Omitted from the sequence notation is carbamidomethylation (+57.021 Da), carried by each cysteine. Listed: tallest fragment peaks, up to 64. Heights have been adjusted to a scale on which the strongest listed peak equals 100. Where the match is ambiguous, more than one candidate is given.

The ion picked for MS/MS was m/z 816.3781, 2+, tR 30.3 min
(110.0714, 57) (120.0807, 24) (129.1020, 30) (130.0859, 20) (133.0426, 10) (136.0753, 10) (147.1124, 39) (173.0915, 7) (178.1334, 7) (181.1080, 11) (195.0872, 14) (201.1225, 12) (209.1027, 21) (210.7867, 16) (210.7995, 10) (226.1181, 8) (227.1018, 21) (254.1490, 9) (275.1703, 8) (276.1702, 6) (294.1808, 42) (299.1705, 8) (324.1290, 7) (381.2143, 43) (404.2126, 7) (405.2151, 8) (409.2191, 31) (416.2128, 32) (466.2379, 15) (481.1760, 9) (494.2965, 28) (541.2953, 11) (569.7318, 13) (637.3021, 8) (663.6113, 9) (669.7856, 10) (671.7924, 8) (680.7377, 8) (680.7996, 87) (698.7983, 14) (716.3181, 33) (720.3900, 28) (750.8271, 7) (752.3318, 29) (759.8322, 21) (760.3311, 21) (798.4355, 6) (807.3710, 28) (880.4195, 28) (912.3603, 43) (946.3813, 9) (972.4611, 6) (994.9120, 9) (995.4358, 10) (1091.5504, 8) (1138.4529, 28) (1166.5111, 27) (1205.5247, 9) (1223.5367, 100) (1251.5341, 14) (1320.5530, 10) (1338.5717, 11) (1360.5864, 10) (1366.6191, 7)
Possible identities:
#1 LSAHGGNDCPELSFK, probability 0.99
Molecular formula: C69H106N20O24S | Intensity explained: 81% | Bond coverage: 12 of 14 | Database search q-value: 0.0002 | Source protein: Hemicentin-1-like (LOC116297261, A0A6P8I0R0) | Position in protein: 637-651 | Observed mass: 1630.742 Da
Fragment ions:
110.0714	imm. H
120.0807	imm. F
129.1020	y1-H2O
130.0859	y1-NH3
133.0426	imm. C(cam)
147.1124	y1
181.1080	int(AH-CO)
195.0872	int(HG)
201.1225	b2
209.1027	int(AH)
227.1018	int(PE)
254.1490	b3-H2O
276.1702	y2-H2O
294.1808	y2
381.2143	y3
409.2191	b4
466.2379	b5
494.2965	y4
569.7318	b11++
637.3021	b7
669.7856	b13++
671.7924	y12-H2O++
680.7996	y12++
716.3181	y13++
720.3900	y6
750.8271	y14-H2O++
752.3318	b8
759.8322	y14++
760.3311	y14++ isotope
807.3710	precursor-H2O++
880.4195	y7
912.3603	b9
1138.4529	b11
1166.5111	y10
1205.5247	y11-H2O
1223.5367	y11
1251.5341	b12
1320.5530	b13-H2O
1338.5717	b13
1360.5864	y12

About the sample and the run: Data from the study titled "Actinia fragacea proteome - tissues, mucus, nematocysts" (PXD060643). Taxonomy: Actinia fragacea. Conditions of this sample: extract: SDT buffer protein extract, trypsin digest. Digest: trypsin. Source instrument: Q Exactive HF.